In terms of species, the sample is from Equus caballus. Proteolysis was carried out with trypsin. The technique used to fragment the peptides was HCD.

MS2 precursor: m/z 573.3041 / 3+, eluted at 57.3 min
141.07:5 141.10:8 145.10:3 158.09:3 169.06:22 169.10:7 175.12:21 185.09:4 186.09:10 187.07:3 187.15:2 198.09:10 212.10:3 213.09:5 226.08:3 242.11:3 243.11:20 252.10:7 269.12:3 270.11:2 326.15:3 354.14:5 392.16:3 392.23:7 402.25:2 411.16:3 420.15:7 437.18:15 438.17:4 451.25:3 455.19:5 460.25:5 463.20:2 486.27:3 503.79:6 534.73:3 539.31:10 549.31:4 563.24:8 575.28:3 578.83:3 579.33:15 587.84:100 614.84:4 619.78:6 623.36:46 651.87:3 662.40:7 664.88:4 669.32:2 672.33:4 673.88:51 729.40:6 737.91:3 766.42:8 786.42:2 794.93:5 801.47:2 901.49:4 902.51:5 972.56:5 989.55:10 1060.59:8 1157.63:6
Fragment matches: 175.12 y1 | 402.25 y3 | 549.31 y4 | 662.40 y5 | 503.79 y8 2+ | 539.31 y9 2+ | 587.84 y10 2+ | 623.36 y11 2+ | 673.88 y12 2+ | 737.91 y13 2+ | 766.42 y14 2+ | 794.93 y15 2+ | 187.07 b2 | 158.09 y1-NH3 | 801.47 y6-NH3 | 989.55 y8-NH3 | 1060.59 y9-NH3 | 1157.63 y10-NH3 | 578.83 y10-H2O 2+ | 579.33 y10-NH3 2+ | 614.84 y11-NH3 2+ | 664.88 y12-H2O 2+ | 729.40 y13-NH3 2+ | 786.42 y15-NH3 2+ | 169.06 b2-H2O | 226.08 b3-H2O | 354.14 b4-H2O | 455.19 b5-H2O | 141.10 internal AP-CO | 169.10 internal AP | 186.09 internal GQ | 243.11 internal GGQ
Ranked matches:
1. EGGQTAPASTRLFQVR [0.99]
Mods: none | Chemical formula: C73H120N24O24 | Bond coverage: 12 of 15 | Measured neutral mass: 1716.890 Da | Residues whose order the peaks leave open: S9-R11, Q14-V15